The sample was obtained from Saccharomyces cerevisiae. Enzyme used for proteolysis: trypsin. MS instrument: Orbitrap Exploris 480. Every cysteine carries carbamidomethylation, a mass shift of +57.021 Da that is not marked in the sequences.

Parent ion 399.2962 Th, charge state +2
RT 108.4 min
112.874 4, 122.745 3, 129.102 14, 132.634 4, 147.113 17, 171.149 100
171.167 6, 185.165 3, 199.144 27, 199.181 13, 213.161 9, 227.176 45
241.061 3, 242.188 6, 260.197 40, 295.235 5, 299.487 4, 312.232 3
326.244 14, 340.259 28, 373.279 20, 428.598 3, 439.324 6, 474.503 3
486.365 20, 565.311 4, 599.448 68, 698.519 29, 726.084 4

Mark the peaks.
147.113: y1 +K, 260.197: y2 +L, 373.279: y3 +I, 486.365: y4 +L, 599.448: y5 +L, 698.519: y6 +V, 199.144: b2 +VV, 312.232: b3 +L, 129.102: y1-H2O, 242.188: y2-H2O, 171.149: a2, 185.165: internal VL-CO, 199.181: internal LL-CO, 213.161: internal VL, 227.176: internal LL, 326.244: internal VLL, 340.259: internal LLI

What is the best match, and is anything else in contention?
1) VVLLILK, 0.99

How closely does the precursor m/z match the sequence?
Theoretical m/z = 399.2966, thus error = -1.0 ppm.

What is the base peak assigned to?
The peak at m/z 171.149 belongs to a2, i.e. the first 2 residues (VV), charge 1+, minus CO.